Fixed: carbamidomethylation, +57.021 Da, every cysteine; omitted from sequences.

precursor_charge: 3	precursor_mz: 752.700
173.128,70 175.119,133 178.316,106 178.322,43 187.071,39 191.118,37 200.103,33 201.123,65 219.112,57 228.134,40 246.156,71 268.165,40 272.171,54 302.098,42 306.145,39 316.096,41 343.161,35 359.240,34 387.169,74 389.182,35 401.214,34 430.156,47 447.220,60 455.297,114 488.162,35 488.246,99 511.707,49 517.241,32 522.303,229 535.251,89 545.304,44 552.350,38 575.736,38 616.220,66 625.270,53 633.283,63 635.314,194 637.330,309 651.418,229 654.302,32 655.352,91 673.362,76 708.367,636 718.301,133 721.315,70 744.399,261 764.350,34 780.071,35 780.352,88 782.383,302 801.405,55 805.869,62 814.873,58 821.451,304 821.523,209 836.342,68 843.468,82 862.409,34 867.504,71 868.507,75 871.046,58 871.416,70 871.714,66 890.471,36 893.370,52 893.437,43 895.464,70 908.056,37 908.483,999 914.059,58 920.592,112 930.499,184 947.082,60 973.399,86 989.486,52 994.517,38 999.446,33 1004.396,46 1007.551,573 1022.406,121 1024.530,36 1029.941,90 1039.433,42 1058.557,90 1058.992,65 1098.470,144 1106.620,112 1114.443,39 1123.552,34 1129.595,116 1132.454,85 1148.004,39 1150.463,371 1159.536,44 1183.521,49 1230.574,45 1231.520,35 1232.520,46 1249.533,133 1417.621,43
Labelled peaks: 173.128 is int. SL-CO, 175.119 is y1, 187.071 is int. GE, 191.118 is a2, 201.123 is int. SL, 219.112 is b2, 228.134 is int. QV, 246.156 is y2, 302.098 is int. GED, 306.145 is b3, 359.240 is y3, 389.182 is b4-H2O, 430.156 is int. QGED, 517.241 is b5-H2O, 522.303 is y4, 535.251 is b5, 545.304 is y10-NH3++, 637.330 is y5, 673.362 is y12-H2O++, 708.367 is y6, 721.315 is b7, 821.451 is y7, 836.342 is b8, 890.471 is y8-H2O, 893.370 is b9, 908.483 is y8, 1004.396 is b10-H2O, 1007.551 is y9, 1022.406 is b10, 1106.620 is y10, 1132.454 is b11-H2O, 1150.463 is b11, 1231.520 is b12-H2O, 1232.520 is b12-H2O M+1, 1249.533 is b12, 1417.621 is b14-H2O
Ranking:
1. FASTQGEDGEQVVSLADYLAR (firm)
Mods: none | Elemental formula: C97H150N26O36 | Theoretical neutral mass: 2255.0706 Da | Share of listed intensity explained: 51%
Apparently also in the isolation window: M(+15.99)MRPGEPPTKDAAETLFNNLFFSPER/4 at m/z 753.62, with 401.214 is y3, 488.246 is y4, 635.314 is y5, 718.301 is b6, 782.383 is y6, 895.464 is y7, 1123.552 is y9

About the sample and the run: The sample: organism: Homo sapiens; method: Orbitrap Fusion Lumos, trypsin digest, EThcD. The digest was prepared with trypsin. Dissociation method: HCD.